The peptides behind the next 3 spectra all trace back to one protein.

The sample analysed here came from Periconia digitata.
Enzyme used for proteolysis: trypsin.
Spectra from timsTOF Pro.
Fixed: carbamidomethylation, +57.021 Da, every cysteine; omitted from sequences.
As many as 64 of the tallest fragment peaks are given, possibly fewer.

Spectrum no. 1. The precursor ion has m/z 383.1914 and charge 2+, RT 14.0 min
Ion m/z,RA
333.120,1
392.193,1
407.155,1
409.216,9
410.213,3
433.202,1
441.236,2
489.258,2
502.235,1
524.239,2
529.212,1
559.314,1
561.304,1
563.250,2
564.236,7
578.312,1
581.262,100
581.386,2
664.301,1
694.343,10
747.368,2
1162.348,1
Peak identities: 409.216 [y3], 524.239 [y4], 581.262 [y5], 694.343 [y6], 392.193 [y3-NH3], 563.250 [y5-H2O], 564.236 [y5-NH3], 407.155 [int GDFS]
Best hit: AIGDFSR, near certain

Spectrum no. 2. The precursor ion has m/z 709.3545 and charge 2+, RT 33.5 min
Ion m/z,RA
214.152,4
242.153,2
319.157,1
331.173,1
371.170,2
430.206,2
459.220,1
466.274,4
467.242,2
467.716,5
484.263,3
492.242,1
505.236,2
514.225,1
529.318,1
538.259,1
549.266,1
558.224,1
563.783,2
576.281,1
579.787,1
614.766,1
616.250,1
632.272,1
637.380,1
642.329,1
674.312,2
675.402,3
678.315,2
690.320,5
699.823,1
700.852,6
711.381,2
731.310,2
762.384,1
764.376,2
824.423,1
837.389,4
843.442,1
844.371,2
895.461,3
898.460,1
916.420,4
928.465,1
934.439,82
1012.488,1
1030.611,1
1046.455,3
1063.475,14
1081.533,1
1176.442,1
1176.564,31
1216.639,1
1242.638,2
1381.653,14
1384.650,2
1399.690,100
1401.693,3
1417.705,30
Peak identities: 319.157 [y3], 505.236 [y4], 576.281 [y5], 690.320 [y6], 837.389 [y7], 934.439 [y8], 467.716 [y8²⁺], 1063.475 [y9], 1176.564 [y10], 242.153 [b2], 916.420 [y8-H2O], 459.220 [y8-NH3²⁺], 1046.455 [y9-NH3], 579.787 [y10-H2O²⁺], 466.274 [b4-H2O], 467.242 [b4-NH3], 711.381 [b6-NH3], 824.423 [b7-H2O], 895.461 [b8-H2O], 1081.533 [b9-H2O], 214.152 [a2], 700.852 [precursor-NH3²⁺], 1417.705 [precursor], 430.206 [int PFNA], 731.310 [int PFNAWD]
Best hit: QILEPFNAWDGK, near certain

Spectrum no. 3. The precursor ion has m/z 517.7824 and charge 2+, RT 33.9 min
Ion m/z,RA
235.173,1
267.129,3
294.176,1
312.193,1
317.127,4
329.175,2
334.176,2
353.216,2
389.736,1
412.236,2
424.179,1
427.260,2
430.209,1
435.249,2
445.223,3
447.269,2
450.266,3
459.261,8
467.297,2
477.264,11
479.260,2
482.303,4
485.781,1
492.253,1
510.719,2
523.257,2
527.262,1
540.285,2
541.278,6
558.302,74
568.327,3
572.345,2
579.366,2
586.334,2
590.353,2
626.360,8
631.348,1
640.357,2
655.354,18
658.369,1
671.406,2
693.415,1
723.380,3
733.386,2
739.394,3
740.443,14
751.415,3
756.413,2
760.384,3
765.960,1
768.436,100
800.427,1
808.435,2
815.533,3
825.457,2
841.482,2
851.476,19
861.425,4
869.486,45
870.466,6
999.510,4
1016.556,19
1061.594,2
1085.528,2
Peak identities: 267.129 [y2], 477.264 [y4], 590.353 [y5], 445.223 [b4], 558.302 [b5], 655.354 [b6], 768.436 [b7], 869.486 [b8], 435.249 [b8²⁺], 459.261 [y4-H2O], 572.345 [y5-H2O], 540.285 [b5-H2O], 541.278 [b5-NH3], 751.415 [b7-NH3], 851.476 [b8-H2O], 740.443 [a7], 317.127 [int QGM], 430.209 [int QGML]
Best hit: KQGMLPLTF, near certain

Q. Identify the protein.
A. Aconitate hydratase, mitochondrial (PDIGIT_LOCUS11642, A0A9W4UKW9).

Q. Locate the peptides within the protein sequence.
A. AIGDFSR (314-320), QILEPFNAWDGK (566-577), KQGMLPLTF (701-709).

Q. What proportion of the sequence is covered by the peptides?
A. 4% coverage, from 28 of 779 residues.